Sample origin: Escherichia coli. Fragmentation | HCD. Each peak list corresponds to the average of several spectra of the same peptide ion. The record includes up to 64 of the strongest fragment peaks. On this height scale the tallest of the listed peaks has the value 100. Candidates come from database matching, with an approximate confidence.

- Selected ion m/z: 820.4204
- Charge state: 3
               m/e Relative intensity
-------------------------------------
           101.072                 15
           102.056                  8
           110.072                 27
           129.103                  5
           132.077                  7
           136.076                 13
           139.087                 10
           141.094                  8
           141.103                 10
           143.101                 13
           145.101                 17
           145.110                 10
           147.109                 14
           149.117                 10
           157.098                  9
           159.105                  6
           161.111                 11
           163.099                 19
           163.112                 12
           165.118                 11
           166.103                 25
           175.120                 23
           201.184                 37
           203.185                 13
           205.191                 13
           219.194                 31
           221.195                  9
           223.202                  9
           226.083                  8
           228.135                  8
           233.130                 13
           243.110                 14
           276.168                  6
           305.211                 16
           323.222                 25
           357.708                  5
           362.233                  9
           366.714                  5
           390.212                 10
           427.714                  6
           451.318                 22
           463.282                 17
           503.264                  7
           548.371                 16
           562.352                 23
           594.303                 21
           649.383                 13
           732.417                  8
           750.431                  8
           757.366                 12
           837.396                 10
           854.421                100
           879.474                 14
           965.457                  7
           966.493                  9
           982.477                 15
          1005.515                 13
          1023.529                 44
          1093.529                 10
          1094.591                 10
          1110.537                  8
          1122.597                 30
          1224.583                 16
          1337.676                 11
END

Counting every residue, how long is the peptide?
Peptide length = 20 residues.

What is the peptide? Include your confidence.
[iTRAQ8plex]-GTVSTESGVLNQQPYGFNTR
Estimated confidence: 99%

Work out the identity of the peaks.
y1	175.12
y2	276.17
y3	390.21
y5	594.30
y6	757.37
y7	854.42
y7^2	427.71
y8	982.48
y9	1110.54
y10	1224.58
y11	1337.68
b1	362.23
b2	463.28
b3	562.35
b4	649.38
b5	750.43
b6	879.47
b7	966.49
b8	1023.53
b9	1122.60
y7-NH3	837.40
y8-NH3	965.46
b5-H2O	732.42
b8-H2O	1005.52
a9	1094.59
int GV-CO	129.10
int GV	157.10
int LN	228.14
int NQ	243.11
Q immonium	101.07
E immonium	102.06
Y immonium	136.08
tag ion	305.21

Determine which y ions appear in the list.
y1, y2, y3, y5, y6, y7, y8, y9, y10 and y11.

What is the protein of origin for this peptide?
Peroxiredoxin OsmC (osmC, P0C0L2), residues 20 to 39.